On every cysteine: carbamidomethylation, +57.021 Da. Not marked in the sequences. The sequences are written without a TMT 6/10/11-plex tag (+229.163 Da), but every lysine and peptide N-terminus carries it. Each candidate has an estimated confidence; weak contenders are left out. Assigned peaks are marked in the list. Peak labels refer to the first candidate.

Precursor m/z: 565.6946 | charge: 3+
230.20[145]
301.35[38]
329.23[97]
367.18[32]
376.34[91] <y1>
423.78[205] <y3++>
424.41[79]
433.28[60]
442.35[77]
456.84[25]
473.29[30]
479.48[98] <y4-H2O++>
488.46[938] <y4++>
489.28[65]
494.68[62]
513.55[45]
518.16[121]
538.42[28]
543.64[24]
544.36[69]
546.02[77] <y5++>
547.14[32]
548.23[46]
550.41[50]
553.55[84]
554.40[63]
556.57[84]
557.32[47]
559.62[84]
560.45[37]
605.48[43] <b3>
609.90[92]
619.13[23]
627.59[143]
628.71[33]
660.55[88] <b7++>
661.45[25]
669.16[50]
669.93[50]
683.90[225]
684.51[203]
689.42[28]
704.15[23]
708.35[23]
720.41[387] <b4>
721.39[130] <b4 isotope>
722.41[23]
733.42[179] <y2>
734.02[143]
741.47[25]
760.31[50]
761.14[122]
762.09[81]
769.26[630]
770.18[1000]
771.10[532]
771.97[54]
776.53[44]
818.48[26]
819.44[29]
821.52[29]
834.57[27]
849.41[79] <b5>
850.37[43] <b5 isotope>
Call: YLVDEIKK (fairly confident, 95%)
Modified residues: only the fixed ones
Monoisotopic mass: 1694.0587 Da
Precursor mass error: +1.9 ppm
Bond coverage: 5 of 7
Protein match: Acidic amino acid decarboxylase GADL1 (GADL1, Q6ZQY3)
Residues: 418-425
Taxon: Homo sapiens
Stretches of unproven order: Y1-V3

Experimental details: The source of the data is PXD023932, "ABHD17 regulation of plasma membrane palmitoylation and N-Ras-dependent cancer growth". Sample species: Homo sapiens. OCI-AML3 cells treated with inhibitors and metabolically labelled with 17-octadecynoic acid (17-ODYA); click-chemistry enrichment of palmitoylated proteins, digestion, likely isobaric multiplexing; Orbitrap Fusion/Fusion Lumos LC-MS/MS. Sample conditions: strain: OCI-AML3; material: cells. The protease here was trypsin. These are CID spectra. Fragment tolerance: 0.5 m/z.